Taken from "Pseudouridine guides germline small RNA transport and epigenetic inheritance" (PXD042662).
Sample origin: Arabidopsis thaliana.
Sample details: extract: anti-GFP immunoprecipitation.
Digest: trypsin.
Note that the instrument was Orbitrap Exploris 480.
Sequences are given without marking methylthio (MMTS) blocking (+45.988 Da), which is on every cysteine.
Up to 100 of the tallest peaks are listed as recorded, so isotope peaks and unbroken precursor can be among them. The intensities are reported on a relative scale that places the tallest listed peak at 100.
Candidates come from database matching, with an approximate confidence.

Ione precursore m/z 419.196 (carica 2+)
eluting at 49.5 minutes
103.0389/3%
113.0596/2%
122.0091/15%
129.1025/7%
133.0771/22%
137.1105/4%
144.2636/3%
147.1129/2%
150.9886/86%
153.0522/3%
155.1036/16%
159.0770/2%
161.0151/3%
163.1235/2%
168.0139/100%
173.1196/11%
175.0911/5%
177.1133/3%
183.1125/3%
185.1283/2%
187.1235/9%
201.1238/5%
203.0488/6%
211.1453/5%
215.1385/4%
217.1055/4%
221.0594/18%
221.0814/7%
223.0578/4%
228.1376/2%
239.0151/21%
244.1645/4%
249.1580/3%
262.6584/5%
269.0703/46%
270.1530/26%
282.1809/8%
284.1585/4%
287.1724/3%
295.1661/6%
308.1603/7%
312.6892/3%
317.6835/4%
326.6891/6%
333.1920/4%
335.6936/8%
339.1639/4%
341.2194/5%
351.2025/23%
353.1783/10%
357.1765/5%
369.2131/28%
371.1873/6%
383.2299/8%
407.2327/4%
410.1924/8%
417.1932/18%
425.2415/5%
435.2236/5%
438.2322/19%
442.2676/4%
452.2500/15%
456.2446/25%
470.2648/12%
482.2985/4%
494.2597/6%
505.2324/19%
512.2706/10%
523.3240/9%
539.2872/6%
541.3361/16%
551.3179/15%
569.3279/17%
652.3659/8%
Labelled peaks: 168.0139 y1, 228.1376 b2, 341.2194 b3, 456.2446 b4, 569.3279 b5, 438.2322 b4-H2O, 551.3179 b5-H2O, 652.3659 b6-H2O, 541.3361 a5, 410.1924 parent-H2O²⁺
Candidate peptides:
  NLLDLTC | highly likely, 90%
Modified residues: only the fixed ones; Calculated mass: 836.3772 Da; Share of listed intensity explained: 26%; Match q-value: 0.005; Protein match: SKP1-like protein 1A (SKP1A, Q39255); Position in protein: 112-118; Cleavage: one end was not made by the enzyme; Order not fixed by the main ion series: N1-L2